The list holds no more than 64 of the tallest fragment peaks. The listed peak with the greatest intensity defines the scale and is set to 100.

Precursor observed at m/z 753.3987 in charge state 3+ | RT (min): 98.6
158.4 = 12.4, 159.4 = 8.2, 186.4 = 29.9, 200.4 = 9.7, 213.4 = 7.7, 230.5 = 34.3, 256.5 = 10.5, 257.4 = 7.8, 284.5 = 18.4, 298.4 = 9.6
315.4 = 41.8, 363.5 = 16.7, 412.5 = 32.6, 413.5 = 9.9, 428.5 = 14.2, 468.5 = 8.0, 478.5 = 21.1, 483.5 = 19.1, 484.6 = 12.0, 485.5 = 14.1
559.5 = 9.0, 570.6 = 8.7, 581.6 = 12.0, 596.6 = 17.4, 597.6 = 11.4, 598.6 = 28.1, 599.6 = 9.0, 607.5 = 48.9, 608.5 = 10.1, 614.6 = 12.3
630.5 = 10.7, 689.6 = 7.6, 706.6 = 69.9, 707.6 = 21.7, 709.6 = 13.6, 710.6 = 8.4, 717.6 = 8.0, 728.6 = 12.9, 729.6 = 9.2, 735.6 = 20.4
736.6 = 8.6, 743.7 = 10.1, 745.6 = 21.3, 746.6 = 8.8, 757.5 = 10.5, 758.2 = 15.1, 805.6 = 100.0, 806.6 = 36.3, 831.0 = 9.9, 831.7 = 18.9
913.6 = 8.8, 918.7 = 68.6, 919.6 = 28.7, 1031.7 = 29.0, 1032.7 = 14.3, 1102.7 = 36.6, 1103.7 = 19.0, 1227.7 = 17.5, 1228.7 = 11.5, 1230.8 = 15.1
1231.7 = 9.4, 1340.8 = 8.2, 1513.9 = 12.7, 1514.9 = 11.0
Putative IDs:
* NAELGLFPWQALIVVEDTSR, probability 0.99
Modified residues: none
Chemical formula: C103H160N26O31
Precursor error: -0.0 ppm
Share of listed intensity explained: 69%
Bond coverage: 15 of 19
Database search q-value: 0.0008
Neutral mass: 2257.174 Da
Residues the ladder does not order: N1-A2, P8-W9, T18-R20
Assigned peaks: y7+ (805.6), y6+ (706.6), y8+ (918.7), y5+ (607.5), b3+ (315.4), y10+ (1102.7), y7+ 13C (806.6), b2+ (186.4), y9+ (1031.7), y8+ 13C (919.6), b6+ (598.6), y6+ 13C (707.6), b7+ (745.6), y4+ (478.5), y10+ 13C (1103.7), b11+ (1227.7), y3+ (363.5), y11+ (1230.8), y9+ 13C (1032.7), b4+ (428.5), b5+ (485.5), b7-NH3+ (728.6), y13+ (1513.9), b11++ (614.6), b11+ 13C (1228.7), y13+ 13C (1514.9), y13++ (757.5), y5+ 13C (608.5), y14++ (831.0), y11+ 13C (1231.7), b6+ 13C (599.6), b7+ 13C (746.6), b12+ (1340.8), a7+ (717.6), y6-NH3+ (689.6)

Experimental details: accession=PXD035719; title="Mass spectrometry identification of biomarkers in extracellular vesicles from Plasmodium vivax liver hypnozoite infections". The sample: material: plasma extracellular vesicles. The digesting enzyme was trypsin. The instrument was Orbitrap Fusion Lumos, and the fragmentation method was HCD. Fragment m/z values are accurate only to about 0.5.